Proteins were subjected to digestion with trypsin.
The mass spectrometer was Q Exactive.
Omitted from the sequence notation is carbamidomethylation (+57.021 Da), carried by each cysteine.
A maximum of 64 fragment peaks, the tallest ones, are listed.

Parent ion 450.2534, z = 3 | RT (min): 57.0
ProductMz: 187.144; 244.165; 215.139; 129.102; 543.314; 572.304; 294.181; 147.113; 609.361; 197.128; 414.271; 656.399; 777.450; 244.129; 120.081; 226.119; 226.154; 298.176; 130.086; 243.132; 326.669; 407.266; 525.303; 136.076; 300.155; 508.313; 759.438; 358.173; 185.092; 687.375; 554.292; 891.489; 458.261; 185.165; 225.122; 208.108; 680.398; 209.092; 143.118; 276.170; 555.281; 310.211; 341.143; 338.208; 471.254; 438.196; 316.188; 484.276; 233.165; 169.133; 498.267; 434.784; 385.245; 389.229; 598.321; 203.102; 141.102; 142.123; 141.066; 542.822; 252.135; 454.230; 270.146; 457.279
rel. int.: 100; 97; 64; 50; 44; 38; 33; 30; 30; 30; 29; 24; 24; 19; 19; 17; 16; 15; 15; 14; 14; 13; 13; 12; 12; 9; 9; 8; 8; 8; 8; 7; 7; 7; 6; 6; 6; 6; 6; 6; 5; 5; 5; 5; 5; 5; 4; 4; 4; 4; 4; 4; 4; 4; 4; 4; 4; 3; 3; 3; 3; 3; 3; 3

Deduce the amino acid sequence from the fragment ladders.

At charge 3+, a precursor m/z of 450.2534 gives a neutral mass of 1347.738 Da.

y series, C-terminal residue first, counted from water plus a proton (19.018):
y1 147.113: +128.095 = K
y2 294.181: +147.068 = F
y3 407.266: +113.085 = L/I
y4 508.313: +101.047 = T
y5 609.361: +101.048 = T
y6 680.398: +71.037 = A
y7 777.450: +97.052 = P
y8 891.489: +114.039 = N
Gap between the last y ion and the whole peptide (MH+): 457.26 = an open gap

b ladder, read from the N-terminal end, beginning with a proton (1.007):
b2 215.139: +214.132 = perhaps L/I + T (order unknown)
b4 458.261: +243.122 = perhaps D + K, or R + S (order unknown)
b5 572.304: +114.043 = N

Reading, N- to C-terminus: [gap 214.132][gap 243.122]NPATTLFK (unresolved stretches are given as masses). L is written for L/I.

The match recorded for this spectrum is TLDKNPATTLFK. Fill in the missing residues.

TL accounts for the 214.132 gap (calc. 214.132).
DK accounts for the 243.122 gap (calc. 243.122).
The whole peptide comes to 1347.740 Da, against 1347.738 measured.

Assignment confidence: 99%
Peak labels: 120.081: imm(F) | 129.102: y1-H2O | 130.086: y1-NH3 | 147.113: y1 | 185.092: int(TT-H2O) | 187.144: a2 | 197.128: b2-H2O | 203.102: int(TT) | 215.139: b2 | 244.129: int(DK) | 252.135: int(PAT-H2O) | 270.146: int(PAT) | 276.170: y2-H2O | 294.181: y2 | 298.176: int(TTL-H2O) | 316.188: int(TTL) | 326.669: b6-NH3++ | 358.173: int(DKN) | 389.229: y7++ | 407.266: y3 | 458.261: b4 | 471.254: int(LDKN) | 484.276: int(PATTL) | 508.313: y4 | 554.292: b5-H2O | 555.281: b5-NH3 | 572.304: b5 | 609.361: y5 | 680.398: y6 | 759.438: y7-H2O | 777.450: y7 | 891.489: y8